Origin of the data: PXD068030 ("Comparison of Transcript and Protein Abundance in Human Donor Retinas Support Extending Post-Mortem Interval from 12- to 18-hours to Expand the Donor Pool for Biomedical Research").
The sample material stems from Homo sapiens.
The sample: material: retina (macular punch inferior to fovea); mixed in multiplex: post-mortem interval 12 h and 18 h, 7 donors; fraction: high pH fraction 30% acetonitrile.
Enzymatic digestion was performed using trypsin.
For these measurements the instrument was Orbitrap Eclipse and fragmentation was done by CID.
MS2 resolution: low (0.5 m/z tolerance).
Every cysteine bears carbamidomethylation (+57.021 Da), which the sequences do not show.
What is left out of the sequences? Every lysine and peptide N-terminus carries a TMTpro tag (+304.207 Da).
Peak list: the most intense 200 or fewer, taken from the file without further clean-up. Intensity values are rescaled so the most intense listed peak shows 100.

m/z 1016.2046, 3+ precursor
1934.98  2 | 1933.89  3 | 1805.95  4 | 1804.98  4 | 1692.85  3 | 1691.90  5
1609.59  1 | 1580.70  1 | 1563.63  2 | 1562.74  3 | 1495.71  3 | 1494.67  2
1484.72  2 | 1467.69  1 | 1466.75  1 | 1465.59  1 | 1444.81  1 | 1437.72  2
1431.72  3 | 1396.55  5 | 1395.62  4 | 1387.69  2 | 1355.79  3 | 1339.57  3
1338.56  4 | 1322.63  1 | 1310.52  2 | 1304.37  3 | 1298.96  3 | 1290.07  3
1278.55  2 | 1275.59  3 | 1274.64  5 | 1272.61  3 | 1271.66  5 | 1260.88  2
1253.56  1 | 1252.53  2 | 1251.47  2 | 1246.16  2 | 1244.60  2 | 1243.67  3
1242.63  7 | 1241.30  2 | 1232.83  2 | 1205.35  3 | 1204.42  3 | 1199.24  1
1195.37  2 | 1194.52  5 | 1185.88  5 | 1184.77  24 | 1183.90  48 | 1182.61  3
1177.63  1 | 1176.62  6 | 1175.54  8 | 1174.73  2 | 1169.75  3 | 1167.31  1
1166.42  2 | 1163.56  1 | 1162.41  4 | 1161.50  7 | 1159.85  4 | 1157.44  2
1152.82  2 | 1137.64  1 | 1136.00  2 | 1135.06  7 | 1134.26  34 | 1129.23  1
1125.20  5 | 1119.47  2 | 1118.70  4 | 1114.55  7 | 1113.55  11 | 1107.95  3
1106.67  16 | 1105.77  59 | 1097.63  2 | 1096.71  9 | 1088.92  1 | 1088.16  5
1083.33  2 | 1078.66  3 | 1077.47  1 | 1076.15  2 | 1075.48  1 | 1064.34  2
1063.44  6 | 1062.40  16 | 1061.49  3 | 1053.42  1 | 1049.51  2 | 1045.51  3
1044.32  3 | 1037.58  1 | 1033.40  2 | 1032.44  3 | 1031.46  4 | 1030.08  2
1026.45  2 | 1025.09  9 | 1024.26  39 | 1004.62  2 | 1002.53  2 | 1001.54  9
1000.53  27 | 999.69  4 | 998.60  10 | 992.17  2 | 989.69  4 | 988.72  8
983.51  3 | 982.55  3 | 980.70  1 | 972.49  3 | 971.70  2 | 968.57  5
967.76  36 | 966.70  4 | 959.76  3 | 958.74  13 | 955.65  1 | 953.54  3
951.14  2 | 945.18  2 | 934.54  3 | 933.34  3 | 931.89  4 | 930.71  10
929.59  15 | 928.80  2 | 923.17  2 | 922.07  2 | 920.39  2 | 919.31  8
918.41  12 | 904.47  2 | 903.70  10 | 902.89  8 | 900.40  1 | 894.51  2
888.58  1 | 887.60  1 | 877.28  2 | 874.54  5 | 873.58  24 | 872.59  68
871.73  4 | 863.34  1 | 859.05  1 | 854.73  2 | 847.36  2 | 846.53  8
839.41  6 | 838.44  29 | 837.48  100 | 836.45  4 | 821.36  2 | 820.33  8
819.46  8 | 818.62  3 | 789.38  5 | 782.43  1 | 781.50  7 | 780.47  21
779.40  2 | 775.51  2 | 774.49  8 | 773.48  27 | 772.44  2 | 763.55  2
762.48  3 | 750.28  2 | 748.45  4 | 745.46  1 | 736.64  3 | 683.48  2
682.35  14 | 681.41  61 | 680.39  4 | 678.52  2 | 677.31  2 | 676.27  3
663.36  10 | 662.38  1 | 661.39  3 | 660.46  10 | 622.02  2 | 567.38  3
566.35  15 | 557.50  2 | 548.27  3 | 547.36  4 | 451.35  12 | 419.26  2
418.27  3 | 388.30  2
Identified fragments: 451.35 y1 +K, 566.35 y2 +D, 681.41 y3 +D, 780.47 y4 +V, 837.48 y5 +G, 1000.53 y6 +Y, 1113.55 y7 +L, 1242.63 y8 +E, 1355.79 y9 +L, 1933.89 y14, 1088.16 y17++ +GSP, 418.27 b1 +L, 547.36 b2 +E, 660.46 b3 +L, 773.48 b4 +L, 872.59 b5 +V, 929.59 b6 +G, 1271.66 b10, 1431.72 b11 +C, 1562.74 b12 +M, 1691.90 b13 +E, 846.53 b13++, 1804.98 b14 +L, 902.89 b14++, 1024.26 b16++ +EL, 1105.77 b17++ +Y, 1134.26 b18++ +G, 1183.90 b19++ +V, 663.36 y3-H2O, 762.48 y4-H2O, 819.46 y5-H2O, 982.55 y6-H2O, 998.60 b7-H2O, 958.74 b15-H2O++ or y14-H2O++, 967.76 y14++ or b15++, 1096.71 b17-H2O++ or b8-NH3, 567.38 y2 13C, 661.39 b3 13C, 682.35 y3 13C, 774.49 b4 13C, 781.50 y4 13C, 838.44 y5 13C, 873.58 b5 13C, 930.71 b6 13C, 999.69 b7-H2O 13C, 1001.54 y6 13C, 1114.55 y7 13C, 1243.67 y8 13C, 1272.61 b10 13C, 1563.63 b12 13C, 1692.85 b13 13C, 1805.95 b14 13C, 1934.98 y14 13C
Ranking:
  LELLVGSPASCMELELYGVDDK, 99%
Elemental formula: C122[13C]14H222N26[15N]4O43S2 | Precursor mass error: +0.7 ppm | Explained intensity: 64% | Backbone bonds with an ion: 19 of 21 | Source protein: Tubulin-folding cofactor B (TBCB, Q99426) | Residues: 41-62 | Neutral mass: 3045.592 Da | Order not shown by the fragments: S7-P8, A9-S10